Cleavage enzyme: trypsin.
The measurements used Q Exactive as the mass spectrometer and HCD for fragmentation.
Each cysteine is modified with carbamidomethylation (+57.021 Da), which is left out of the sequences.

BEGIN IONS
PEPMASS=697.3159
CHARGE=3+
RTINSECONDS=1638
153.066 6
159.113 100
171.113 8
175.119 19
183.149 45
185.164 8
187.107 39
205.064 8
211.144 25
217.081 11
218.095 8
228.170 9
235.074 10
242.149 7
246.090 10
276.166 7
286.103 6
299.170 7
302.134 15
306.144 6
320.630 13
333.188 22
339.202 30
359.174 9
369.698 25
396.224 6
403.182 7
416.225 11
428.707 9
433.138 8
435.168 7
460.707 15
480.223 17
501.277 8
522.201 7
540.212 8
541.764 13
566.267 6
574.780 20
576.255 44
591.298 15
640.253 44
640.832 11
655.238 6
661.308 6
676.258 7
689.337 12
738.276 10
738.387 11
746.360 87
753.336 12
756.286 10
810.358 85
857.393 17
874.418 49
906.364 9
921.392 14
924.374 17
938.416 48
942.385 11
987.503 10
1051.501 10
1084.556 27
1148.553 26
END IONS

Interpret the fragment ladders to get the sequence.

Given a precursor m/z of 697.3159 and a charge of 3+, the neutral mass equals 2088.926 Da.

The y ions, taken from the C-terminus, build up from water plus a proton (19.018):
y1 175.119: +156.101 = R
y2 276.166: +101.047 = T
y3 333.188: +57.022 = G
y4 480.223: +147.035 = M(+15.99)
y5 640.253: +160.030 = C(+57.02)
y6 753.336: +113.083 = L/I
y7 810.358: +57.022 = G
y8 938.416: +128.058 = Q
y9 1051.501: +113.085 = L/I
y10 1148.553: +97.052 = P
From: last y ion; to: whole peptide (MH+); difference: 941.38 = an unread stretch

Start at 1.007 (a proton) and follow the b series from the N-terminus:
b2 187.107: +186.100 = maybe S + V; order not shown
b3 302.134: +115.027 = D
b4 403.182: +101.048 = T
b? 942.385: +539.203 = an unread stretch

So far the sequence reads <186.100>DT<539.203>PLQGLCM[Oxidation]GTR, with masses in place of the unread parts. L stands for leucine or isoleucine, which have the same mass.

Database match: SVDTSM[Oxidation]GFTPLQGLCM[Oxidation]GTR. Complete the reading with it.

186.100: SV, 186.100 by calculation
539.203: SM[Oxidation]GFT, 539.205 by calculation
Whole peptide: calculated 2088.928 Da, measured 2088.926.

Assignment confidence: firm
Matched peaks:
159.113 → a2
746.360 → y7-CH4SO
810.358 → y7
874.418 → y8-CH4SO
938.416 → y8
183.149 → internal PL-CO
576.255 → y5-CH4SO
640.253 → y5
187.107 → b2
339.202 → internal PLQ
1084.556 → y10-CH4SO
1148.553 → y10
211.144 → internal PL
333.188 → y3
574.780 → y10++
175.119 → y1
480.223 → y4
924.374 → b9-H2O
460.707 → y8-H2O++
302.134 → b3
921.392 → y8-NH3
320.630 → y5++
753.336 → y6
689.337 → y6-CH4SO
416.225 → y4-CH4SO
217.081 → internal DT
942.385 → b9
235.074 → internal SM[Oxidation]
987.503 → y9-CH4SO
1051.501 → y9
171.113 → internal GL
205.064 → internal M[Oxidation]G
276.166 → y2
676.258 → b7-H2O
403.182 → b4
299.170 → internal LQG
242.149 → internal LQ
396.224 → internal PLQG
306.144 → internal GFT
566.267 → y10-NH3++